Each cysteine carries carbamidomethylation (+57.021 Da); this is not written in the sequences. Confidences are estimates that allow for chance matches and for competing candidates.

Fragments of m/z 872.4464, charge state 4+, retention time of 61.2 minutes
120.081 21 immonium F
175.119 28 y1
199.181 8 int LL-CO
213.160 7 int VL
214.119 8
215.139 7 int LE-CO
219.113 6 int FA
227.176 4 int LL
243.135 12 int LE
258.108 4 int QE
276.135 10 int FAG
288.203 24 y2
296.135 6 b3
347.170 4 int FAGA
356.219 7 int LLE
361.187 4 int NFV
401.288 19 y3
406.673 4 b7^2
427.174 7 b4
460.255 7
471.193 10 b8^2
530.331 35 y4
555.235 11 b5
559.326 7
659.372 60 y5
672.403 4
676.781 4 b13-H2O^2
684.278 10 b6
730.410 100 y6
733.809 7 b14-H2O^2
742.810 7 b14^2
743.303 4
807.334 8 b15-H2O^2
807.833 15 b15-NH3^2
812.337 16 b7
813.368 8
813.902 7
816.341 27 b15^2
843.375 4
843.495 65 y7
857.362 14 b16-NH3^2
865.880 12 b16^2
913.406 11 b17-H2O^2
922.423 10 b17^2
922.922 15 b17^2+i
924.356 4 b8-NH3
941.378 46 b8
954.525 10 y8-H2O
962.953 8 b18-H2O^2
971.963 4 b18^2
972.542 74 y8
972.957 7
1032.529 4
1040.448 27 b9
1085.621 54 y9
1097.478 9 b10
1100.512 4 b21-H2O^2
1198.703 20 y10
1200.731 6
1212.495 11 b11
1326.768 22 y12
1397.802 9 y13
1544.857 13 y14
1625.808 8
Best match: ASHMQEQEVGDGTNFVLVFAGALLELAEELLR (prob. 99%)
Modifications: none; Elemental formula: C154H244N40O50S; Precursor error: +1.8 ppm; Share of listed intensity explained: 93%; Bond coverage: 26 of 31; Precursor neutral mass: 3485.756 Da; Stretches of unproven order: A1-H3, G12-N14, G21-A22

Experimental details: The sample was sourced from Homo sapiens. The fragmentation method was HCD.